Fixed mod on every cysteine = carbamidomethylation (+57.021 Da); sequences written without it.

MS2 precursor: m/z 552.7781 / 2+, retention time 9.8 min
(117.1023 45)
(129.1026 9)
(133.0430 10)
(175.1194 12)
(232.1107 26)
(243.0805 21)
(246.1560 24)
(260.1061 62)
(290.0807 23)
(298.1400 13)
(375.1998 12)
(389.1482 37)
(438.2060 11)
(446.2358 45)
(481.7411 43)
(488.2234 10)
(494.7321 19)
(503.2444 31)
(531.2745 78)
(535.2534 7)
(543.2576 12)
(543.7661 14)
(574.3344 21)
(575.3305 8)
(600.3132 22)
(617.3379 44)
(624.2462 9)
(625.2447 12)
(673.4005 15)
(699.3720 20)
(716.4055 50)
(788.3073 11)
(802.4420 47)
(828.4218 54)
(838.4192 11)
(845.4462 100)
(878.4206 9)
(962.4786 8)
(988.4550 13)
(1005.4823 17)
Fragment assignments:
y7	845.4462
b2	260.1061
y7-NH3	828.4218
y6	716.4055
y4	446.2358
y5	617.3379
b3	389.1482
y8^2+	503.2444
a2	232.1107
y2	246.1560
internal-CE	290.0807
y5-NH3	600.3132
y6-NH3	699.3720
y8-NH3^2+	494.7321
y8	1005.4823
p-H2O^2+	543.7661
y8-NH3	988.4550
y3	375.1998
y1	175.1194
b4	488.2234
imm C(cam)	133.0430
Interpretation: VCEVK(+43.01)AEAR (very likely, 90%)
PTMs: carbamylation on K5
Monoisotopic mass: 1103.5393 Da
Matched intensity: 62%
Bond coverage: 8 of 8
Protein: IgGFc-binding protein (FCGBP, Q9Y6R7)
Species: Homo sapiens
Observed mass: 1103.542 Da
Order not shown by the fragments: none

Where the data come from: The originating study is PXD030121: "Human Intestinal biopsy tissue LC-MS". The sample analysed here came from Homo sapiens. The sample: material: colon biopsy tissue; clinical group: severe ulcerative colitis; treatment: none (no infliximab history). Proteolytic enzyme: trypsin. Instrument: Orbitrap Exploris 480; fragmentation: HCD.